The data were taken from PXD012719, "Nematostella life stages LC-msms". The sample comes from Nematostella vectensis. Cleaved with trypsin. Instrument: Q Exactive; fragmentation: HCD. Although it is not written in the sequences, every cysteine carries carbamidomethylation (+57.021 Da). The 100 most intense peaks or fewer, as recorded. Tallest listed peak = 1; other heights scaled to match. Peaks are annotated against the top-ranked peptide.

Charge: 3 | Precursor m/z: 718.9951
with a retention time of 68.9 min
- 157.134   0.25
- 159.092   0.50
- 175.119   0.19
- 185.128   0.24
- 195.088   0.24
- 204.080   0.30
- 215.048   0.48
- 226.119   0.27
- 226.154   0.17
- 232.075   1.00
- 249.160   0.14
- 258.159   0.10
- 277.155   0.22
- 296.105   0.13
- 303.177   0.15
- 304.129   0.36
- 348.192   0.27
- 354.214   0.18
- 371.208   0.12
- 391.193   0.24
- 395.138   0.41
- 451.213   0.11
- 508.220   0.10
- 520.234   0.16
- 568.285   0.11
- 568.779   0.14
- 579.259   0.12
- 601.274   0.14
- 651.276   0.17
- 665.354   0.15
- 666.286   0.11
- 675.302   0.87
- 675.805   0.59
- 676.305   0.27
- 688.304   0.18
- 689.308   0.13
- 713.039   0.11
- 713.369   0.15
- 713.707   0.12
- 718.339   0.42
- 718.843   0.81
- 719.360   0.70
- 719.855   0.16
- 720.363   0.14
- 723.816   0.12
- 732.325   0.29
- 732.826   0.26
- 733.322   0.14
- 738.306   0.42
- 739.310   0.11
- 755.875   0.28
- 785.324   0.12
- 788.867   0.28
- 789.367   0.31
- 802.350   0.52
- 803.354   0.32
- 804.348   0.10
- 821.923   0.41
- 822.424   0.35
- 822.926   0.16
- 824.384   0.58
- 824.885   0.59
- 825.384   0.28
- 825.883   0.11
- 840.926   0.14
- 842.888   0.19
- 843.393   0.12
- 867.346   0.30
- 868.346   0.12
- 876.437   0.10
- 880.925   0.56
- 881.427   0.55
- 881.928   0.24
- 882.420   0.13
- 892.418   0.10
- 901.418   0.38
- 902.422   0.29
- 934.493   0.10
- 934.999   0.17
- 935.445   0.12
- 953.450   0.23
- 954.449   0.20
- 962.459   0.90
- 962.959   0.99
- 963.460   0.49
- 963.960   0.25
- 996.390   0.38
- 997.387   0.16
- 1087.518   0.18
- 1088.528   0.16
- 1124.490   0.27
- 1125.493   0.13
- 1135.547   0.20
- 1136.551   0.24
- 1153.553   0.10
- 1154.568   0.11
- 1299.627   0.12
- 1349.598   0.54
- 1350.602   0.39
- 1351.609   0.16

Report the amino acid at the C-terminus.
Arginine (R)

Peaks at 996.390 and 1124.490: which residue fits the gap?
With a residue mass of 128.095, lysine (K) matches the gap of 128.100.

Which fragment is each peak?
175.12: y1+ | 391.19: y3+ | 520.23: y4+ | 651.28: y5+ | 738.31: y6+ | 867.35: y7+ | 996.39: y8+ | 1124.49: y9+ | 1349.60: y11+ | 675.30: y11++ | 732.33: y12++ | 788.87: y13++ | 824.38: y14++ | 880.93: y15++ | 962.46: y16++ | 232.08: b2+ | 395.14: b3+ | 508.22: b4+ | 579.26: b5+ | 723.82: y12-NH3++ | 953.45: y16-H2O++ | 789.37: b7-NH3+ | 204.08: a2+ | 157.13: internal LA-CO | 185.13: internal LA | 226.12: internal PQ | 249.16: internal YL-CO | 277.16: internal YL | 348.19: internal YLA | 354.21: internal PQK | 675.81: y11++ M+1 | 676.31: y11++ M+2 | 732.83: y12++ M+1 | 733.32: y12++ M+2 | 739.31: y6+ M+1 | 824.89: y14++ M+1 | 825.38: y14++ M+2 | 825.88: y14++ M+3 | 868.35: y7+ M+1 | 881.43: y15++ M+1 | 881.93: y15++ M+2 | 962.96: y16++ M+1 | 963.46: y16++ M+2 | 963.96: y16++ M+3 | 997.39: y8+ M+1 | 1125.49: y9+ M+1 | 1350.60: y11+ M+1 | 1351.61: y11+ M+2

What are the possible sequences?
ACYLALNPQKEESMESER - 0.99

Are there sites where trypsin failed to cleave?
Missed sites: 1, after K10.